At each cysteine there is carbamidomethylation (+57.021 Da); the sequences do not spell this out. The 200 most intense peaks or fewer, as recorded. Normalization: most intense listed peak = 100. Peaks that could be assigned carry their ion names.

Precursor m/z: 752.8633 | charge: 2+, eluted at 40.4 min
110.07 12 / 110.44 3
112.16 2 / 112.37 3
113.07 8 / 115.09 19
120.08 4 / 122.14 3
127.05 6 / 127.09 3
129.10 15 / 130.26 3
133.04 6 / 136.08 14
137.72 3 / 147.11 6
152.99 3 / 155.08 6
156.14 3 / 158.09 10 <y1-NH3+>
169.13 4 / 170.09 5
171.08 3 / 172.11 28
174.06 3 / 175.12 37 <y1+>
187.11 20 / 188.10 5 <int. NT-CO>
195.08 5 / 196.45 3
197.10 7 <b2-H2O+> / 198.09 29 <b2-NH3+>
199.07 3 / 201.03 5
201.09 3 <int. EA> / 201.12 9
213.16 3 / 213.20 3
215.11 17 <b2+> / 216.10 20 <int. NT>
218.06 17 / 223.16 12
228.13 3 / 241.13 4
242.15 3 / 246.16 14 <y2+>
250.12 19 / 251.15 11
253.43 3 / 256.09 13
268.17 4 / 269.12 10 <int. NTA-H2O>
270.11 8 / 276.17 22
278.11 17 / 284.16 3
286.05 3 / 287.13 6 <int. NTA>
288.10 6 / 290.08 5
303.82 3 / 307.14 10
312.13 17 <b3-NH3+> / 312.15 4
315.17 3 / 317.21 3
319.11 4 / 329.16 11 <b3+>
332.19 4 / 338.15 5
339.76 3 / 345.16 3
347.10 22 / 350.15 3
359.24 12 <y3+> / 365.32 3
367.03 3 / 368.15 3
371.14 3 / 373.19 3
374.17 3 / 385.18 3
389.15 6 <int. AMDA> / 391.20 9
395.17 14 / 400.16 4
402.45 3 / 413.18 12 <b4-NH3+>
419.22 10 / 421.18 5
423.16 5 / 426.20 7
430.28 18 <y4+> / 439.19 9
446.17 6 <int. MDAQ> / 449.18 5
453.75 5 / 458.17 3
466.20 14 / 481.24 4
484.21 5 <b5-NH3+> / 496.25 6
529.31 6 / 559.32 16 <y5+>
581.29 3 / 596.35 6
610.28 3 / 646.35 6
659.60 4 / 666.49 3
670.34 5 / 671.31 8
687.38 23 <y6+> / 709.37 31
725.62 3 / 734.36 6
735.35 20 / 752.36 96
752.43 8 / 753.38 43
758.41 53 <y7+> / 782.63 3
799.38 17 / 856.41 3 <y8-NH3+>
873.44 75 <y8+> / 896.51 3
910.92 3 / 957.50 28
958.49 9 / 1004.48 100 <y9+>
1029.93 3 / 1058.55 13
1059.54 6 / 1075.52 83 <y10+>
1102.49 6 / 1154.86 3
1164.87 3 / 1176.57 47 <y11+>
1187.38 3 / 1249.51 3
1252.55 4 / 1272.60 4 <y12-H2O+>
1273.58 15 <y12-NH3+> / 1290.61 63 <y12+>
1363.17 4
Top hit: GR[+0.9840]NTAMDAQEALAR
Match probability: 99%
Matched intensity: 44% | Bonds covered: 12 of 13 | Protein: Arginine/serine-rich coiled-coil protein 2 (RSRC2, Q7L4I2) | Taxon: Homo sapiens | Order taken from the database: G1-R2

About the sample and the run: The sample analysed here came from Homo sapiens. Protease: trypsin. How were the ions fragmented? By HCD.